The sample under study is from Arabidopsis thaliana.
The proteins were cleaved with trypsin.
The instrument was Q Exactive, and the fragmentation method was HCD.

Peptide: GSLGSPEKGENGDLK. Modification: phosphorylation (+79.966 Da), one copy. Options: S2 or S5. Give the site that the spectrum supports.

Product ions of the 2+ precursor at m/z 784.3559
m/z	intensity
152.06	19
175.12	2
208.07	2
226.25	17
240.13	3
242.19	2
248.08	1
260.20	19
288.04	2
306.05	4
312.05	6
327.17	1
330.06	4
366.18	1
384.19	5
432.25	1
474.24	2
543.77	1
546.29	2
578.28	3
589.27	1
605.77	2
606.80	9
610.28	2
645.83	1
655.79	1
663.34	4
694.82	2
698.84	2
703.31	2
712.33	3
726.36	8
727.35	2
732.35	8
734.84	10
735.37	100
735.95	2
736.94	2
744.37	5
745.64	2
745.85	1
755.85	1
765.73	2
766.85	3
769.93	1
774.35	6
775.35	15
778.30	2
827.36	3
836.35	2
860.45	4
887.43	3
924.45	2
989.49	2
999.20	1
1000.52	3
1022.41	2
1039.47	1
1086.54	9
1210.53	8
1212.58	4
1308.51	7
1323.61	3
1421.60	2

The modification is placed on S5, which gives GSLGS(+79.97)PEKGENGDLK. The ions y12++ at 655.79 and y13++ at 712.33 fit S5 and not S2.

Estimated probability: 0.99
Fragment annotation: 240.13 b3-H2O | 242.19 y2-H2O | 260.20 y2 | 384.19 b5-H3PO4 | 432.25 y4 | 543.77 y10++ | 546.29 y5 | 578.28 y11-H3PO4++ | 605.77 b13-H3PO4++ | 606.80 y12-H3PO4++ | 610.28 b7-H3PO4 | 655.79 y12++ | 663.34 y13-H3PO4++ | 712.33 y13++ | 732.35 y7 | 735.37 precursor-H3PO4++ | 755.85 y14++ | 775.35 precursor-H2O++ | 836.35 b8 | 860.45 y8 | 924.45 b10-H3PO4 | 989.49 y9 | 1022.41 b10 | 1086.54 y10 | 1210.53 b13-H3PO4 | 1212.58 y12-H3PO4 | 1308.51 b13 | 1323.61 b14-H3PO4 | 1421.60 b14